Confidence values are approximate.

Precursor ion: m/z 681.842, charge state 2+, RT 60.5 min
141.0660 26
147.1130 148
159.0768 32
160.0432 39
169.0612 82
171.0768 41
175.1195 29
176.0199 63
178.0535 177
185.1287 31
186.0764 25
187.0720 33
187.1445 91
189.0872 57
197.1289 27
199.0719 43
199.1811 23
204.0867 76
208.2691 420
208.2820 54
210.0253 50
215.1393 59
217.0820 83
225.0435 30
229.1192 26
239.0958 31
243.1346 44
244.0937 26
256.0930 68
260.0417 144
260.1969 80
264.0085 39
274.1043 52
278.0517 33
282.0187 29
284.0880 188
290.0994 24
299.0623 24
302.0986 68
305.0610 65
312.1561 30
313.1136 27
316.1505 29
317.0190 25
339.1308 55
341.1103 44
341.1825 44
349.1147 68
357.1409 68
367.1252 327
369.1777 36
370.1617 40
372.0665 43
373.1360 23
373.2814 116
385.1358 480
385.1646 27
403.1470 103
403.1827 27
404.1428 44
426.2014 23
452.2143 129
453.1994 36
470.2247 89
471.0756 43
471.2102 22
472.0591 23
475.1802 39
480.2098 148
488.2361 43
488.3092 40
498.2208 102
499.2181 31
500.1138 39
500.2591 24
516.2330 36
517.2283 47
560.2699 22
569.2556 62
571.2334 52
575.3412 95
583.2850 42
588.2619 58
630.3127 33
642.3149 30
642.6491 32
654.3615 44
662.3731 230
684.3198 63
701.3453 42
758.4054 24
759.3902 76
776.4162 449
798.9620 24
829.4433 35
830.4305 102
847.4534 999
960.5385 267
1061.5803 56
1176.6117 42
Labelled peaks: y1 +K at 147.1130, y2 +L at 260.1969, y3 +L at 373.2814, y4 +D at 488.3092, y5 +S at 575.3412, y6 +S at 662.3731, y7 +N at 776.4162, y8 +A at 847.4534, y9 +L at 960.5385, y10 +T at 1061.5803, y11 +D at 1176.6117, b2 +EG at 187.0720, b3 +D at 302.0986, b4 +T at 403.1470, b5 +L at 516.2330, y7-H2O at 758.4054, y7-NH3 at 759.3902, y8-H2O at 829.4433, y8-NH3 at 830.4305, b2-H2O at 169.0612, b3-H2O at 284.0880, b4-H2O at 385.1358, b5-H2O at 498.2208, b6-H2O at 569.2556, a2 at 159.0768, a3 at 274.1043, a5 at 488.2361, int(LA) at 185.1287, int(TL-CO) at 187.1445, int(DT-CO) at 189.0872, int(TL-H2O) at 197.1289, int(DT-H2O) at 199.0719, int(TL) at 215.1393, int(DT) at 217.0820, int(DL) at 229.1192, int(SSD) at 290.0994, int(SDL) at 316.1505, int(SSDL) at 403.1827, int(NSSD) at 404.1428
Top candidate: EGDTLANSSDLLK [confident]
PTMs: none
Molecular formula: C56H95N15O24
Share of listed intensity explained: 56%
Protein: Proenkephalin-A (Penk, P22005)
Location: 146-158
Taxon: Mus musculus
Peptide ends: one end was not made by the enzyme
Order taken from the database: E1-G2

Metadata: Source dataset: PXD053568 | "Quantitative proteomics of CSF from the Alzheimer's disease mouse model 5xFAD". Sample source (organism): Mus musculus. The study tests how amyloid pathology in the 5xFAD Alzheimer's disease mouse model changes the cerebrospinal fluid proteome, using an improved CSF collection method. CSF from 7-month-old 5xFAD mice and wild-type littermates (n = 5 each) was analysed by label-free LC-MS/MS with both data-dependent and data-independent acquisition. Recorded for this sample: material: cerebrospinal fluid. Digestion was done with trypsin. Mass spectrometer: Q Exactive HF. Fragmentation method: HCD.